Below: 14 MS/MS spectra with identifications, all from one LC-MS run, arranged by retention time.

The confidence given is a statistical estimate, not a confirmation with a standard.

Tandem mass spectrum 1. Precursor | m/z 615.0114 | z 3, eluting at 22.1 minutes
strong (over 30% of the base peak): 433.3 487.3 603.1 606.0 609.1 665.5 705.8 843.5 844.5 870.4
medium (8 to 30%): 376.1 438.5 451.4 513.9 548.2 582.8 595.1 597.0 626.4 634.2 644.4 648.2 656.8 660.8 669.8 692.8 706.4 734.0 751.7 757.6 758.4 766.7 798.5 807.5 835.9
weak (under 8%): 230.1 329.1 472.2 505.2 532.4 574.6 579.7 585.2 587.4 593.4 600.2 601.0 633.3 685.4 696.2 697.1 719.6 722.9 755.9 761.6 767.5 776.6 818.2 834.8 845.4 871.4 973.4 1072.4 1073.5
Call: (+229.16)-VLYRPDGQHDGK(+229.16)
Confidence: 95%
Theoretical neutral mass: 1842.0154 Da | Source protein: Contactin-1 (CNTN1, Q12860)
Fragment assignments: [(329.1, "b_1"), (376.1, "y_1"), (433.3, "y_2"), (487.3, "b_6++"), (548.2, "y_3"), (579.7, "b_8++"), (587.4, "b_3-H2O"), (609.1, "prec-H2O+++"), (648.2, "b_9++"), (685.4, "y_4"), (705.8, "b_10++"), (758.4, "y_11++"), (870.4, "y_6"), (871.4, "y_6 isotope"), (973.4, "b_6")]

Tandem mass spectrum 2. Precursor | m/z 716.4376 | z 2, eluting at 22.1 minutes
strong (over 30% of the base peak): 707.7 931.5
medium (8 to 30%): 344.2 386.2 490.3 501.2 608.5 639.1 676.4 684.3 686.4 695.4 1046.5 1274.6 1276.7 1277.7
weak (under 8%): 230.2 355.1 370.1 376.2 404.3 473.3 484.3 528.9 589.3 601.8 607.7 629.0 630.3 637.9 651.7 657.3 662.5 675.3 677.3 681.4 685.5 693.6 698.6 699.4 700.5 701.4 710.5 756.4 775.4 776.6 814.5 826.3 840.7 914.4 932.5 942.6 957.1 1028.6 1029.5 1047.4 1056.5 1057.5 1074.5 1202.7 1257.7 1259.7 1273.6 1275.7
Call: (+229.16)-RDGVVSVNK(+229.16)
Confidence: 99%
Theoretical neutral mass: 1430.8611 Da | Source protein: Nidogen-2 (NID2, Q14112)
Fragment assignments: [(376.2, "y_1"), (386.2, "b_1"), (484.3, "b_2-NH3"), (490.3, "y_2"), (501.2, "b_2"), (589.3, "y_3"), (657.3, "b_4"), (676.4, "y_4"), (677.3, "y_4 isotope"), (707.7, "prec-H2O++"), (756.4, "b_5"), (775.4, "y_5"), (931.5, "y_7"), (932.5, "y_7 isotope"), (942.6, "b_7"), (1046.5, "y_8"), (1047.4, "y_8 isotope"), (1056.5, "b_8"), (1057.5, "b_8 isotope")]

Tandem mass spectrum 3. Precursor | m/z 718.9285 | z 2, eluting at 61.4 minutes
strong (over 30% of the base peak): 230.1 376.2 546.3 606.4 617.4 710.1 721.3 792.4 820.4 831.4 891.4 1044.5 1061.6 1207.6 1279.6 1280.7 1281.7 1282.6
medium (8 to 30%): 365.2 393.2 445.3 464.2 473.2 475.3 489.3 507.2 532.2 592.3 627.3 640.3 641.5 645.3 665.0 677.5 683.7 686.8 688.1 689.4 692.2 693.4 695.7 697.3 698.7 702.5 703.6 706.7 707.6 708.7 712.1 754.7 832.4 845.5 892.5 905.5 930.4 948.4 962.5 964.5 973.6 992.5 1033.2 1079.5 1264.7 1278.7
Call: (+229.16)-YAQEVAGLK(+229.16)
Confidence: 99%
Theoretical neutral mass: 1435.8441 Da | Source protein: CAP-Gly domain-containing linker protein 2 (CLIP2, Q9UDT6)
Fragment assignments: [(365.2, "a_1"), (376.2, "y_1"), (393.2, "b_1"), (464.2, "b_2"), (489.3, "y_2"), (546.3, "y_3"), (592.3, "b_3"), (617.4, "y_4"), (693.4, "a_4"), (710.1, "prec-H2O++"), (721.3, "b_4"), (820.4, "b_5"), (845.5, "y_6"), (891.4, "b_6"), (892.5, "b_6 isotope"), (930.4, "b_7-H2O"), (948.4, "b_7"), (973.6, "y_7"), (1044.5, "y_8"), (1061.6, "b_8")]

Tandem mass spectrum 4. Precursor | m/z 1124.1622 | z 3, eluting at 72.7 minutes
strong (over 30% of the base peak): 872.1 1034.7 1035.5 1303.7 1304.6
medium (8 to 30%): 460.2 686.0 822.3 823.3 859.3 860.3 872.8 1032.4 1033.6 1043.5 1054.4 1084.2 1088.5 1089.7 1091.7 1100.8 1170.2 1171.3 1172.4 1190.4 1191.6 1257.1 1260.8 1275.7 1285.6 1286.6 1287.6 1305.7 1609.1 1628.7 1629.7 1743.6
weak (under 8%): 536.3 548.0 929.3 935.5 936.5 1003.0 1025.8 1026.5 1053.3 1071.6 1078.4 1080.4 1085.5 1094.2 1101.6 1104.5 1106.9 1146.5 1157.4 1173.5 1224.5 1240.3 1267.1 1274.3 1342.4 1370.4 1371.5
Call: (+229.16)-SC(+57.02)AC(+57.02)NPLGTIPGGNPC(+57.02)DSETGHC(+57.02)YC(+57.02)K(+229.16)
Confidence: 99%
Theoretical neutral mass: 3369.4711 Da | Source protein: Laminin subunit beta-1 (LAMB1, P07942)
Fragment assignments: [(460.2, "b_6++ or b_2-NH3"), (536.3, "y_2"), (686.0, "y_9++"), (822.3, "b_5"), (823.3, "b_5 isotope"), (859.3, "y_4"), (872.1, "y_12++"), (1032.4, "b_7"), (1034.7, "y_16++"), (1053.3, "y_6"), (1170.2, "y_19++"), (1190.4, "b_9"), (1285.6, "b_10-H2O"), (1303.7, "b_10"), (1304.6, "b_10 isotope"), (1628.7, "b_14"), (1629.7, "b_14 isotope")]

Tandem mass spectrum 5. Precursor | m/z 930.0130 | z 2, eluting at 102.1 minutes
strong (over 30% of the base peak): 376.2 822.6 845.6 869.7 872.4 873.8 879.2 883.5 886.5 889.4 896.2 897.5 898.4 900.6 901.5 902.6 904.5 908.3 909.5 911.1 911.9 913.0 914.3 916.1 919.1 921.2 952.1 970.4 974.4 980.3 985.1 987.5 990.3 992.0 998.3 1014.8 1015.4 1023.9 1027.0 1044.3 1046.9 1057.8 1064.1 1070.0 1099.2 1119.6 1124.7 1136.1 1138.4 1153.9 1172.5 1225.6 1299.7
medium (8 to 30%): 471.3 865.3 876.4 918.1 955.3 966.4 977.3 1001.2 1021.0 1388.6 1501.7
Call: (+229.16)-QLYMNYQEALK(+229.16)
Confidence: 90%
Theoretical neutral mass: 1858.0065 Da | Source protein: Ras-associated and pleckstrin homology domains-containing protein 1 (RAPH1, Q70E73)
Fragment assignments: [(376.2, "y_1"), (471.3, "b_2 or y_2-H2O"), (879.2, "b_5"), (921.2, "prec-H2O++"), (980.3, "y_6"), (1225.6, "y_8"), (1388.6, "y_9"), (1501.7, "y_10")]

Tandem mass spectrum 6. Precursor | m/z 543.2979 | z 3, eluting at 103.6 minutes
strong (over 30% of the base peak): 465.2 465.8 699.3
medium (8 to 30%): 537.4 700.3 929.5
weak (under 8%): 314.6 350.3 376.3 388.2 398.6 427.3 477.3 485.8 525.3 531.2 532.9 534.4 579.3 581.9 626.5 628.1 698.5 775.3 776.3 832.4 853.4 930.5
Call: (+229.16)-WDPAPGPVLQYR
Confidence: 99%
Theoretical neutral mass: 1626.8721 Da | Source protein: Collagen alpha-1(XII) chain (COL12A1, Q99715)
Fragment assignments: [(314.6, "b_3++"), (427.3, "b_6++"), (465.2, "y_8++"), (525.3, "b_8++"), (531.2, "b_2"), (537.4, "prec-H2O+++"), (579.3, "y_4"), (581.9, "b_9++"), (628.1, "b_3"), (699.3, "b_4"), (700.3, "b_4 isotope"), (775.3, "y_6"), (776.3, "y_6 isotope"), (832.4, "y_7"), (853.4, "b_6"), (929.5, "y_8"), (930.5, "y_8 isotope")]

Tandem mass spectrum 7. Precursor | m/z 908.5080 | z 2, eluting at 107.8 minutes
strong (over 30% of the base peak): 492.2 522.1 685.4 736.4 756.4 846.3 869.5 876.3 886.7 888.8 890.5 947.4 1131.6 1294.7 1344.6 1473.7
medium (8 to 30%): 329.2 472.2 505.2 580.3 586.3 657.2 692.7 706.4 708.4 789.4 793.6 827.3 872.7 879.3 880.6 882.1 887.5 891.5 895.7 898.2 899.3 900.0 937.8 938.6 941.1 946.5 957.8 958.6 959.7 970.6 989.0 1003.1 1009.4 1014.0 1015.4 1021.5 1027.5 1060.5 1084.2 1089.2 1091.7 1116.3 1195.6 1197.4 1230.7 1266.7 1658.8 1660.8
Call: (+229.16)-LENVAITGPAVPYSR
Confidence: 99%
Theoretical neutral mass: 1815.0093 Da | Source protein: E3 ubiquitin-protein ligase NEDD4 (NEDD4, P46934)
Fragment assignments: [(472.2, "b_2"), (505.2, "y_4-NH3"), (522.1, "y_4"), (586.3, "b_3"), (685.4, "b_4"), (756.4, "b_5"), (789.4, "y_7"), (846.3, "y_8"), (869.5, "b_6"), (899.3, "prec-H2O++"), (947.4, "y_9"), (970.6, "b_7"), (1009.4, "b_8-H2O"), (1027.5, "b_8"), (1060.5, "y_10"), (1131.6, "y_11"), (1195.6, "b_10"), (1230.7, "y_12"), (1266.7, "a_11"), (1294.7, "b_11"), (1344.6, "y_13"), (1473.7, "y_14")]

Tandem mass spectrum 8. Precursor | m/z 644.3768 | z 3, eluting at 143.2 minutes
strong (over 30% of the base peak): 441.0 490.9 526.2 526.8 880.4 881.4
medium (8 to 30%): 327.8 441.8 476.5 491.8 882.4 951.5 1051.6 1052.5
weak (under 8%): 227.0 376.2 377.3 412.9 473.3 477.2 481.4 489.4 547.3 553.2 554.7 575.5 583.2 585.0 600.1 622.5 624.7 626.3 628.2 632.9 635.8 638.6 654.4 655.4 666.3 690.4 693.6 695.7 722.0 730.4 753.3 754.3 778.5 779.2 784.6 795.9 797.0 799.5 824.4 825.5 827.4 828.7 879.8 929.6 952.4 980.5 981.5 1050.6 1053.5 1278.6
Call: (+229.16)-LPELAAGVAPEPPLATR
Confidence: 90%
Theoretical neutral mass: 1930.1091 Da | Source protein: Ras-interacting protein 1 (RASIP1, Q5U651)
Fragment assignments: [(327.8, "y_6++"), (441.0, "y_8++"), (476.5, "y_9++"), (490.9, "b_8++"), (526.8, "b_9++"), (654.4, "y_6"), (655.4, "y_6 isotope"), (824.4, "b_6"), (880.4, "y_8"), (881.4, "b_7"), (882.4, "b_7 isotope"), (951.5, "y_9"), (952.4, "y_9 isotope"), (980.5, "b_8"), (1050.6, "y_10"), (1051.6, "b_9")]

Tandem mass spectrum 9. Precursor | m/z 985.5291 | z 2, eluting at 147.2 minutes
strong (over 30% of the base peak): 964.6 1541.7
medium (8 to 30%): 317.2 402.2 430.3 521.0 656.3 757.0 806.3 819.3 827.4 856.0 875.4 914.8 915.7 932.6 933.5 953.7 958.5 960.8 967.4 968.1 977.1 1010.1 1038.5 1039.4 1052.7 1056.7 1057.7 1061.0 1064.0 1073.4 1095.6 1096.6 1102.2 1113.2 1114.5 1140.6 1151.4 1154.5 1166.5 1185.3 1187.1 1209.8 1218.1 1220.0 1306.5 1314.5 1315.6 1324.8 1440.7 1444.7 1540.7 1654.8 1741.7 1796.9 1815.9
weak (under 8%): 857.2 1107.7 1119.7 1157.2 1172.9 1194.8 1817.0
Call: (+229.16)-SLPEYLYSSGLLQDR
Confidence: 90%
Theoretical neutral mass: 1969.0359 Da | Source protein: Acyl-coenzyme A thioesterase MBLAC2 (MBLAC2, Q68D91)
Fragment assignments: [(317.2, "b_1"), (402.2, "a_2"), (430.3, "b_2"), (656.3, "b_4"), (819.3, "b_5"), (827.4, "y_14++"), (875.4, "y_8"), (932.6, "b_6"), (933.5, "b_6 isotope"), (1038.5, "y_9"), (1095.6, "b_7"), (1151.4, "y_10"), (1314.5, "y_11"), (1540.7, "y_13")]

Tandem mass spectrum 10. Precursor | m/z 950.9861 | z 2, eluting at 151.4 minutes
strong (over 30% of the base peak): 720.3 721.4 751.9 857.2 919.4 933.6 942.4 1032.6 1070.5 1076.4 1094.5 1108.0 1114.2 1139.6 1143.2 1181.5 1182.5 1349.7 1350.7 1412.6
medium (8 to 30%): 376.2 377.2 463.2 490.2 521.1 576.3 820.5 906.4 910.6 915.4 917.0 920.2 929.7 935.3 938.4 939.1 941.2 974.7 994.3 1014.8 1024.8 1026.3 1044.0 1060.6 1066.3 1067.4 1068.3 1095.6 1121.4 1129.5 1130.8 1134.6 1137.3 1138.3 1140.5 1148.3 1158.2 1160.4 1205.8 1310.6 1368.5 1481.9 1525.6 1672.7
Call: (+229.16)-FLTC(+57.02)SVEDGELVFR
Confidence: 90%
Theoretical neutral mass: 1899.9603 Da | Source protein: Phytanoyl-CoA hydroxylase-interacting protein (PHYHIP, Q92561)
Fragment assignments: [(490.2, "b_2"), (720.3, "y_6"), (820.5, "b_5-H2O"), (919.4, "b_6-H2O"), (920.2, "b_6-H2O isotope"), (942.4, "prec-H2O++"), (1181.5, "b_8"), (1310.6, "y_11"), (1349.7, "b_10-H2O"), (1350.7, "b_10-H2O isotope")]

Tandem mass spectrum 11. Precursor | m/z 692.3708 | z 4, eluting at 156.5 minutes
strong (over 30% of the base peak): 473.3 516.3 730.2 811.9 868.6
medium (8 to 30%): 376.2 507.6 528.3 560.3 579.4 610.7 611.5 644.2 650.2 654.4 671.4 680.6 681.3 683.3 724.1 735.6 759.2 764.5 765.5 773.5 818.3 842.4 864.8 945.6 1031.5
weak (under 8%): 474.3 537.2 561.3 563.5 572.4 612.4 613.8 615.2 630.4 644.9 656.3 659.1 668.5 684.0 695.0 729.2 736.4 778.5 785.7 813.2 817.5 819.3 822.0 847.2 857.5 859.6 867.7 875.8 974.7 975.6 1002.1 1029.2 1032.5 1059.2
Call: (+229.16)-VDSILLTHIGDDNLPGINSM(+15.99)LQR
Confidence: 90%
Theoretical neutral mass: 2765.4585 Da | Source protein: Microtubule-associated protein 1B (MAP1B, P46821)
Fragment assignments: [(516.3, "y_9++"), (644.2, "b_4"), (650.2, "y_5"), (764.5, "y_6 or y_14-H2O++"), (773.5, "y_14++"), (811.9, "b_13++"), (868.6, "b_14++"), (945.6, "b_16++"), (1002.1, "b_17++"), (1031.5, "y_9"), (1032.5, "y_9 isotope"), (1059.2, "b_18++")]

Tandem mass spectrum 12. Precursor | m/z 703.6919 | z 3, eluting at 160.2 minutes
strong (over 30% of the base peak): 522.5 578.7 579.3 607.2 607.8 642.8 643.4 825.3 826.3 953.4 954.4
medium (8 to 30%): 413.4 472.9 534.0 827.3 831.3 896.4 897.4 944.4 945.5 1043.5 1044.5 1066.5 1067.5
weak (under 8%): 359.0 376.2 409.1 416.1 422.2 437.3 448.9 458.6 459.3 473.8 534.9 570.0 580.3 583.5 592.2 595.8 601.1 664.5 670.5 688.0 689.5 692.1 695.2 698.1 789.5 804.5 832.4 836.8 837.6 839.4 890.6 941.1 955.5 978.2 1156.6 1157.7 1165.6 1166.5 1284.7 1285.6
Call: (+229.16)-DGWQDIVIGAPQYFDR
Confidence: 90%
Theoretical neutral mass: 2108.0530 Da | Source protein: Integrin alpha-6 (ITGA6, P23229)
Fragment assignments: [(413.4, "y_6++"), (437.3, "y_3"), (472.9, "b_6++"), (534.0, "y_9++"), (578.7, "b_8++"), (583.5, "y_10++"), (607.2, "b_9++"), (642.8, "b_10++"), (825.3, "y_6"), (826.3, "y_6 isotope"), (831.3, "b_5"), (832.4, "b_5 isotope"), (896.4, "y_7"), (897.4, "y_7 isotope"), (944.4, "b_6"), (945.5, "b_6 isotope"), (953.4, "y_8"), (1043.5, "b_7"), (1066.5, "y_9"), (1156.6, "b_8"), (1157.7, "b_8 isotope"), (1165.6, "y_10"), (1166.5, "y_10 isotope"), (1284.7, "b_10"), (1285.6, "b_10 isotope")]

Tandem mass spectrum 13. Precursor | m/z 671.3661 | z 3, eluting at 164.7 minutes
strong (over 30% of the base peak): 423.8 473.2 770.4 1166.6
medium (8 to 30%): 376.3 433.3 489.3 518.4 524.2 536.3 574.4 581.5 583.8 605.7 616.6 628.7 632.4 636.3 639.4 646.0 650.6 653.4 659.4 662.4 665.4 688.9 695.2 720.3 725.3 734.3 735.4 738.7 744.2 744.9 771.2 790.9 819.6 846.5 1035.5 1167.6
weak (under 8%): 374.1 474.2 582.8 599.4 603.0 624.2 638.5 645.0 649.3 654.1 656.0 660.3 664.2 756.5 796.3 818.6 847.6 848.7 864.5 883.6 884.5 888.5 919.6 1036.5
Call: (+229.16)-TLDDDVFMPLYPK(+229.16)
Confidence: 99%
Theoretical neutral mass: 2011.0742 Da | Source protein: PAX3- and PAX7-binding protein 1 (PAXBP1, Q9Y5B6)
Fragment assignments: [(376.3, "y_1"), (423.8, "y_5++"), (473.2, "y_2"), (474.2, "y_2 isotope"), (489.3, "y_6++"), (518.4, "b_7++"), (583.8, "b_8++"), (632.4, "b_9++"), (636.3, "y_3"), (665.4, "prec-H2O+++"), (688.9, "b_10++"), (770.4, "b_11++"), (846.5, "y_5"), (847.6, "y_5 isotope"), (888.5, "b_6"), (1035.5, "b_7"), (1036.5, "b_7 isotope"), (1166.6, "b_8"), (1167.6, "b_8 isotope")]

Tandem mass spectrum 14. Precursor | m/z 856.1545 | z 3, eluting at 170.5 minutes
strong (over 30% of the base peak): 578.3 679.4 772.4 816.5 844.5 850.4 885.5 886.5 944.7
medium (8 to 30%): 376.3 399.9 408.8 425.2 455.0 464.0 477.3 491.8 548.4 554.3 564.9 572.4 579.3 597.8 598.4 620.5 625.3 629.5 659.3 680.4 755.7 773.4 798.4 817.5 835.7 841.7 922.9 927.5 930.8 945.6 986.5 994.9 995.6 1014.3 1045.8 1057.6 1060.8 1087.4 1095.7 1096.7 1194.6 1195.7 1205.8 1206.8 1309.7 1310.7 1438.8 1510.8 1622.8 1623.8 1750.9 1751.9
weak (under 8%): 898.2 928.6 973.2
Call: (+229.16)-AEQTILPLVDEALQHTTTK(+229.16)
Confidence: 99%
Theoretical neutral mass: 2565.4420 Da | Source protein: Laminin subunit alpha-2 (LAMA2, P24043)
Fragment assignments: [(376.3, "y_1"), (408.8, "y_5++"), (477.3, "y_2"), (548.4, "b_8++"), (564.9, "y_8++"), (578.3, "y_3"), (579.3, "y_3 isotope"), (597.8, "b_9++"), (620.5, "y_9-H2O++"), (629.5, "y_9++"), (659.3, "b_4"), (679.4, "y_4"), (680.4, "y_4 isotope"), (755.7, "b_12++"), (772.4, "b_5"), (773.4, "b_5 isotope"), (798.4, "y_5-H2O"), (816.5, "y_5"), (817.5, "y_5 isotope"), (841.7, "y_13++"), (850.4, "prec-H2O+++"), (885.5, "b_6"), (886.5, "b_6 isotope"), (898.2, "y_14++"), (927.5, "y_6-NH3"), (928.6, "y_6-NH3 isotope"), (944.7, "b_15++ or y_6"), (994.9, "b_16++"), (1045.8, "b_17++"), (1057.6, "y_7"), (1095.7, "b_8"), (1194.6, "b_9"), (1195.7, "b_9 isotope"), (1309.7, "b_10"), (1310.7, "b_10 isotope"), (1438.8, "b_11"), (1622.8, "b_13"), (1623.8, "b_13 isotope"), (1750.9, "b_14"), (1751.9, "b_14 isotope")]

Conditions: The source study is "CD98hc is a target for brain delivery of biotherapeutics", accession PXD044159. Origin (species): Homo sapiens. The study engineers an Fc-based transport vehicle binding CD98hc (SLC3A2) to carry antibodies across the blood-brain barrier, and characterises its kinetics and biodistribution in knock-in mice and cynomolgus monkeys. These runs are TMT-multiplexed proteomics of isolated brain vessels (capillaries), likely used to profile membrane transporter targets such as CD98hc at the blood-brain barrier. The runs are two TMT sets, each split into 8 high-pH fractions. Digestion enzyme: trypsin. The measurements used Orbitrap Fusion as the mass spectrometer and CID for fragmentation. Expect fragment mass errors of up to 0.5 m/z.